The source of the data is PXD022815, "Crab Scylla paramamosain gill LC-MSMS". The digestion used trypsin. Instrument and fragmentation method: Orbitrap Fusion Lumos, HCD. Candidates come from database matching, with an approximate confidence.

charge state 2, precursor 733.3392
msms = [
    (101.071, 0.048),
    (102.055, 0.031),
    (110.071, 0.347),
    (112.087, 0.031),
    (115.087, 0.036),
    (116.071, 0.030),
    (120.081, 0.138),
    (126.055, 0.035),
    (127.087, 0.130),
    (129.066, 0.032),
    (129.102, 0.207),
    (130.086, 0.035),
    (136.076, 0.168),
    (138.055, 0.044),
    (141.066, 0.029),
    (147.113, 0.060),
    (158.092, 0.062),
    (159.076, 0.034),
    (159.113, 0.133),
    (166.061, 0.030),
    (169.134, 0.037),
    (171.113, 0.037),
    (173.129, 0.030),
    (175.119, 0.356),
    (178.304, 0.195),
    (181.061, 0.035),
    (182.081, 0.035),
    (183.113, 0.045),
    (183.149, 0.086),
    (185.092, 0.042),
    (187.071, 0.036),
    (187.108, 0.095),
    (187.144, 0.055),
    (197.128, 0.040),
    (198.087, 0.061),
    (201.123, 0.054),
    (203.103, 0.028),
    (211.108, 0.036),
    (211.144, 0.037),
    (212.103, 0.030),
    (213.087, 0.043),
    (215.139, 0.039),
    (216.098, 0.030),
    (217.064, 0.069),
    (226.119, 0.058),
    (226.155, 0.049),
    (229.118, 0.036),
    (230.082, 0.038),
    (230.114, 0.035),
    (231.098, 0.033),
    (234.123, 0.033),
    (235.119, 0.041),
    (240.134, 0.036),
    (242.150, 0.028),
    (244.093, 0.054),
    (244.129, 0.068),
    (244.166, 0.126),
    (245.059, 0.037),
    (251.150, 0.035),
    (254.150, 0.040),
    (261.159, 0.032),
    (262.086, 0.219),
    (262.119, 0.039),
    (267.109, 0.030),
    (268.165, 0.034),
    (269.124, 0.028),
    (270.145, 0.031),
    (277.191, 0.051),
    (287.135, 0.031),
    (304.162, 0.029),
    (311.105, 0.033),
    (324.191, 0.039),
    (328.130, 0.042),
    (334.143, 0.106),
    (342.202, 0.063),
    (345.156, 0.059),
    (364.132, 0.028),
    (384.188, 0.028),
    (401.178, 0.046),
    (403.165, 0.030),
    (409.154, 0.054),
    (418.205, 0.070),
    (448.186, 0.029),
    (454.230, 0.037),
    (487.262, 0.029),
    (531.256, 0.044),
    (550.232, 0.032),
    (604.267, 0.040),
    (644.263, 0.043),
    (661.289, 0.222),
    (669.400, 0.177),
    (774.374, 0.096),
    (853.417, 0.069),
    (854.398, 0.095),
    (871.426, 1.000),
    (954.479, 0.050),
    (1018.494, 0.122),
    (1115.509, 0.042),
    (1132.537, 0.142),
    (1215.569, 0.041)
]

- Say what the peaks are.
  175.119 y1 +R, 304.162 y2 +E, 418.205 y3 +N, 604.267 y5 +GE, 661.289 y6 +G, 774.374 y7 +I, 871.426 y8 +P, 1018.494 y9 +F, 1132.537 y10 +N, 187.108 b2 +SV, 334.143 b3 +M[Oxidation], 448.186 b4 +N, 158.092 y1-NH3, 287.135 y2-NH3, 401.178 y3-NH3, 644.263 y6-NH3, 853.417 y8-H2O, 854.398 y8-NH3, 1115.509 y10-NH3, 1215.569 y11-CH4SO, 270.145 b3-CH4SO, 384.188 b4-CH4SO, 531.256 b5-CH4SO, 159.113 a2, 159.076 internal-GE-CO, 171.113 internal-IG, 183.149 internal-PI-CO, 187.071 internal-GE, 211.144 internal-PI, 216.098 internal-EN-CO, 234.123 internal-NF-CO, 244.093 internal-EN, 262.086 internal-M[Oxidation]N, 262.119 internal-NF, 268.165 internal-PIG, 409.154 internal-M[Oxidation]NF, 454.230 internal-PIGGE, 102.055 Imm-E, 112.087 Imm-R-NH3, 120.081 Imm-F

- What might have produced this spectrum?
  SVM[Oxidation]NFPIGGENER
Confidence: high, 99%

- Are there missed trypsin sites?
  No.

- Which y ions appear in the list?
  y1, y2, y3, y5, y6, y7, y8, y9 and y10.